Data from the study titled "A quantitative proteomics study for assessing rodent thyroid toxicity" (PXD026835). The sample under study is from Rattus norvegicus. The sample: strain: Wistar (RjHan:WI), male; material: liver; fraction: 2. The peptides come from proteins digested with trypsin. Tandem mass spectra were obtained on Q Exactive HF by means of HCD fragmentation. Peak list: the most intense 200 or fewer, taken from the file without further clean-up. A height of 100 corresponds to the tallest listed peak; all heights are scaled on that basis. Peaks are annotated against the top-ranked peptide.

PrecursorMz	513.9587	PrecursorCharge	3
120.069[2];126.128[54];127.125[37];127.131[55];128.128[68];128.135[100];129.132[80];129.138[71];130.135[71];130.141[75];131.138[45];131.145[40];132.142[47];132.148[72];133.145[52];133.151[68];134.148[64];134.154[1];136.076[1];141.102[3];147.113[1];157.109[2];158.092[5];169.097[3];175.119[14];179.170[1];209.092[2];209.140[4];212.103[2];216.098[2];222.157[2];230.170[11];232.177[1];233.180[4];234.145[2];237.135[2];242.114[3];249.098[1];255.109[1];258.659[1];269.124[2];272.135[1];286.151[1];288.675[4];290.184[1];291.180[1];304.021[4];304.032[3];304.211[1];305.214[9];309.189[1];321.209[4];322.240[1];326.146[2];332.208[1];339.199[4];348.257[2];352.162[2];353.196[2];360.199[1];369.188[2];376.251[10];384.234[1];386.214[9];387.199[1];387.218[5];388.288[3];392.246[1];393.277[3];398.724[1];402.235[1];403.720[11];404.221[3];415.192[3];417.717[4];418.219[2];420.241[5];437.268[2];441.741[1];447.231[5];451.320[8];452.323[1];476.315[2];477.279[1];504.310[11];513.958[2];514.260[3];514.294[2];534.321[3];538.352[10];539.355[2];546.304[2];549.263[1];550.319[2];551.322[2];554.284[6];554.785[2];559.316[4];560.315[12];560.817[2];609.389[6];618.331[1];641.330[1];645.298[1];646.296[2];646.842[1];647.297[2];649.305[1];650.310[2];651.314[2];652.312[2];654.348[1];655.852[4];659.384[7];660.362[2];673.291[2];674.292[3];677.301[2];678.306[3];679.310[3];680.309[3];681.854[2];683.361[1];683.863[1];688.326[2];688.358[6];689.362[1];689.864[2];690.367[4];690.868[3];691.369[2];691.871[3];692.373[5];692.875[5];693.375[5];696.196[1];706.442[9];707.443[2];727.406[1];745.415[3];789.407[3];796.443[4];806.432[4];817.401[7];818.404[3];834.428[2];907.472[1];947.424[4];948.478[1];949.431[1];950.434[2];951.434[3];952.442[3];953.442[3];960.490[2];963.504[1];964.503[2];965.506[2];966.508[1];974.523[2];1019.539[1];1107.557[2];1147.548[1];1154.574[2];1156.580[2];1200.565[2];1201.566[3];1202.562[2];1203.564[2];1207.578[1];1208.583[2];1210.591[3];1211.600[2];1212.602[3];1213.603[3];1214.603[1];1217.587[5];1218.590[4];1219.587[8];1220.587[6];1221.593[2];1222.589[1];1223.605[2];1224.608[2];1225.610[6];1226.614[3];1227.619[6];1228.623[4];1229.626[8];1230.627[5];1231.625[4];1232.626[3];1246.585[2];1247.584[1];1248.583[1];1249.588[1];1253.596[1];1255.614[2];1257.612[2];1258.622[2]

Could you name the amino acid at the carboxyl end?
The residue is lysine (K).

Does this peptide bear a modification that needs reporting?
Yes (a TMTpro tag on the N-terminus and a TMTpro tag on K8).

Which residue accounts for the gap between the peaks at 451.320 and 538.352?
Taking the difference yields 87.032, in agreement with serine (S), residue mass 87.032.

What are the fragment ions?
128.135: reporter ion | 129.132: reporter ion | 130.141: reporter ion | 132.148: reporter ion | 130.135: reporter ion | 129.138: reporter ion | 133.151: reporter ion | 128.128: reporter ion | 134.148: reporter ion | 127.131: reporter ion | 126.128: reporter ion | 133.145: reporter ion | 132.142: reporter ion | 131.138: reporter ion | 131.145: reporter ion | 127.125: reporter ion | 538.352: y2 | 305.214: intact tag | 706.442: y4 | 451.320: y1 | 817.401: b4-NH3 | 688.358: b3-NH3 | 609.389: y3 | 420.241: b1 | 417.717: b4 2+ | 559.316: b2-NH3 | 806.432: a4 | 288.675: b2 2+ | 818.404: b4-NH3 M+1 | 418.219: b4 2+ M+1 | 834.428: b4 | 514.294: parent 3+ M+1 | 513.958: parent 3+ | 539.355: y2 M+1 | 707.443: y4 M+1 | 353.196: b3 2+ | 452.323: y1 M+1 | 392.246: a1 | 134.154: reporter ion | 689.362: b3-NH3 M+1

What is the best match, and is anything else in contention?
{"[TMTpro]-DREEPASK[TMTpro]": 0.99}

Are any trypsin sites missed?
Total missed: 1 (after R2).

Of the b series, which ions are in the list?
b1, b2, b3 and b4.

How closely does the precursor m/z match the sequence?
Calculated m/z: 513.9589; error: -0.5 ppm.

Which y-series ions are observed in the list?
y1, y2, y3 and y4.